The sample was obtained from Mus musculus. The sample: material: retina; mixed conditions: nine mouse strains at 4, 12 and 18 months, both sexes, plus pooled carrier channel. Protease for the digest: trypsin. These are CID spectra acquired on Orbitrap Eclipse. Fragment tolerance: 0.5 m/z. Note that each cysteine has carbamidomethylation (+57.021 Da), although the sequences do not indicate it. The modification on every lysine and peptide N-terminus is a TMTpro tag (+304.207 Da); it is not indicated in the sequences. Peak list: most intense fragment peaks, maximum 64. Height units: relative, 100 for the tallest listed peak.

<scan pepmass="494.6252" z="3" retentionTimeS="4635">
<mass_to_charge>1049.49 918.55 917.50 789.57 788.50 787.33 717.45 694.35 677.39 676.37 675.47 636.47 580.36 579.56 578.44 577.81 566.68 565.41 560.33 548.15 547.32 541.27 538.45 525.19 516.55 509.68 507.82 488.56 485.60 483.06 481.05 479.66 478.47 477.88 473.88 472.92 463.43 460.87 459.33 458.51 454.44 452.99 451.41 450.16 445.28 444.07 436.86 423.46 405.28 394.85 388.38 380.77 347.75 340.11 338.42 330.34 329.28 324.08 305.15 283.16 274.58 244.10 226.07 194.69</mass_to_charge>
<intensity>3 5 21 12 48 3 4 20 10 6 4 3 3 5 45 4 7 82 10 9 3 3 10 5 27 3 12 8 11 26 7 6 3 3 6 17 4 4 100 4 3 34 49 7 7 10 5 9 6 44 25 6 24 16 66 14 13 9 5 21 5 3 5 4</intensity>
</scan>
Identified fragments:
451.41,y(1)+
565.41,y(2)+
283.16,y(2)++
694.35,y(3)+
347.75,y(3)++
452.99,y(5)++
578.44,b(2)+
675.47,b(3)+
338.42,b(3)++
788.50,b(4)+
394.85,b(4)++
917.50,b(5)+
459.33,b(5)++
516.55,b(6)++
676.37,y(3)-H2O+
677.39,y(3)-NH3+
560.33,b(2)-H2O+
463.43,a(1)+
579.56,b(2)+ isotope
789.57,b(4)+ isotope
918.55,b(5)+ isotope
Possible peptides:
1. WSPLENK - very strong
Mods: only the fixed ones | Molecular formula: C56[13C]14H110N12[15N]4O18 | Monoisotopic mass: 1480.8535 Da | Precursor mass error: +0.2 ppm | Explained intensity: 67% | Backbone bonds with an ion: 5 of 6 | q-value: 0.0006 | Stretches of unproven order: W1-S2